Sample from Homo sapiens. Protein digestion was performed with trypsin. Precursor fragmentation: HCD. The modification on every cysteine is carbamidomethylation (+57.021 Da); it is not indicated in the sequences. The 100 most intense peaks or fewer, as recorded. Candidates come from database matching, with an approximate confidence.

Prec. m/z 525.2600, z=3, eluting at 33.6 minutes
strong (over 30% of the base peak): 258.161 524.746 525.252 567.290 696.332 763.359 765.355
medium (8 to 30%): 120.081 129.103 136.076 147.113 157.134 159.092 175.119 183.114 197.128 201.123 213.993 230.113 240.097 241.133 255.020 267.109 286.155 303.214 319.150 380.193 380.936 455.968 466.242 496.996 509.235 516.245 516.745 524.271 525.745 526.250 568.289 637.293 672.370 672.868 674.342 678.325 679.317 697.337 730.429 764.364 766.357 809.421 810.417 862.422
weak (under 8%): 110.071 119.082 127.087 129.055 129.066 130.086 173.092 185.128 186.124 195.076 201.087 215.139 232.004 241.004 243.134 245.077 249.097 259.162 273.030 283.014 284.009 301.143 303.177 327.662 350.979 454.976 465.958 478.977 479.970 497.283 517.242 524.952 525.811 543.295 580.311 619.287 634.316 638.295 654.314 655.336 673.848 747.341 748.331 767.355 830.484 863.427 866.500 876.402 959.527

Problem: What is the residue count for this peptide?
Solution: A total of 12 residues.

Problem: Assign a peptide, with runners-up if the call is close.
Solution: EHIEQQIQ(deam)TYQR, probability 99%

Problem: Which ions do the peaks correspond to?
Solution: 110.071 imm H | 136.076 imm Y | 175.119 y1 | 215.139 internal IE-28 | 243.134 internal IE | 249.097 b2-18 | 267.109 b2 | 286.155 y2-17 | 303.177 y2 | 319.150 b5^2+ | 380.193 b3 | 466.242 y3 | 509.235 b4 | 567.290 y4 | 568.289 y4 isotope | 619.287 b5-18 | 637.293 b5 | 638.295 b5 isotope | 678.325 y5-18 | 696.332 y5 | 697.337 y5 isotope | 747.341 b6-18 | 748.331 b6-17 | 765.355 b6 | 766.357 b6 isotope | 767.355 b6 2nd isotope | 809.421 y6 | 810.417 y6 isotope

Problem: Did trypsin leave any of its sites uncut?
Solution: It has none.

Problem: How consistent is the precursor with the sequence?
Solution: Since the calculated m/z is 525.2584, the error works out to +3.1 ppm.

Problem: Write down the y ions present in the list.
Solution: y1, y2, y3, y4, y5 and y6.

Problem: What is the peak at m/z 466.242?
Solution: It is y3 at m/z 466.242: the last 3 residues (YQR), charge 1+.